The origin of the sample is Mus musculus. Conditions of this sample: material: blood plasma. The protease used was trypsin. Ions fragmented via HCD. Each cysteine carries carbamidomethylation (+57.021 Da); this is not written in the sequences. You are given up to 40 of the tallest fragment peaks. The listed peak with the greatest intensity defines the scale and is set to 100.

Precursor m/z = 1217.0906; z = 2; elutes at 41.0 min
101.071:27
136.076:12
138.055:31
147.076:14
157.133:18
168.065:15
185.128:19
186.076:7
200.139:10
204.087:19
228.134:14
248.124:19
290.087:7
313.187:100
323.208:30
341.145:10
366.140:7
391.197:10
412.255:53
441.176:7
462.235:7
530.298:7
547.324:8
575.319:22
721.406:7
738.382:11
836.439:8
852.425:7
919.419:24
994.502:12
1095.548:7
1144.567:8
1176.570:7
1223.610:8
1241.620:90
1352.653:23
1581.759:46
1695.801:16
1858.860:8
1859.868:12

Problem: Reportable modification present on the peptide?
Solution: No modifications to list.

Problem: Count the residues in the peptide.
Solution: 22 amino acid residues.

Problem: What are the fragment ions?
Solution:
  147.076 y1 +Q
  248.124 y2 +T
  919.419 y9
  1144.567 y11 +PK
  1241.620 y12 +P
  1581.759 y15 +PDQ
  1695.801 y16 +N
  1858.860 y17 +Y
  185.128 b2 +AI
  313.187 b3 +Q
  412.255 b4 +V
  575.319 b5 +Y
  738.382 b6 +Y
  852.425 b7 +N
  1223.610 y12-H2O
  1352.653 y13-NH3
  157.133 a2
  547.324 a5
  200.139 internal QV-CO
  228.134 internal QV
  323.208 internal PPK
  341.145 internal PDQ
  391.197 internal QVY
  441.176 internal YYN
  101.071 imm Q
  136.076 imm Y
  1859.868 y17 13C

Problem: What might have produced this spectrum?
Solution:
1. AIQVYYNPDQPPKPGMIDSATQ (99%)

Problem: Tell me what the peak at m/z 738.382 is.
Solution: The ion at m/z 738.382 is b6, corresponding to the first 6 residues (AIQVYY), charge 1+.